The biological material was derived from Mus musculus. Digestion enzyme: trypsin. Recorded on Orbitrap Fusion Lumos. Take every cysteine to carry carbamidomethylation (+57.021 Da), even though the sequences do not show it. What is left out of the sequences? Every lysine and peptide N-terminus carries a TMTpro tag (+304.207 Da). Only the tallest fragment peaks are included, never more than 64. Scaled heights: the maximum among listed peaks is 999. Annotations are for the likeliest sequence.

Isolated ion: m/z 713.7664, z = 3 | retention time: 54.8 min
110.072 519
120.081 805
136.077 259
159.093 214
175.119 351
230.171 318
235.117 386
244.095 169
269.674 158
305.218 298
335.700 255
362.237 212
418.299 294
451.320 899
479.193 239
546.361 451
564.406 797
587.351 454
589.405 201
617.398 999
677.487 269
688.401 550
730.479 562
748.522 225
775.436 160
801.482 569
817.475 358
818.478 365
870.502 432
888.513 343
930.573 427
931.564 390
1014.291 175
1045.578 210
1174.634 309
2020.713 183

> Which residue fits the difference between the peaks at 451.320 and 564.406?
The difference is 113.086, which corresponds to leucine or isoleucine (L/I), residue mass 113.084.

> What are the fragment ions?
451.320: y1
564.406: y2
677.487: y3
748.522: y4
362.237: b1
587.351: b3
688.401: b4
801.482: b5
888.513: b6
870.502: b6-H2O
244.095: int(QD)
120.081: imm. F

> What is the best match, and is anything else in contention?
1) GPQTLSFQDIALLK (confidence 0.99)
Probable co-eluting peptide: LAGALPHEDLPFWLVR (3+, m/z 713.41): y1 175.119, b3 546.361, b4 617.398, b5 730.479, y6 817.475, y9 1174.634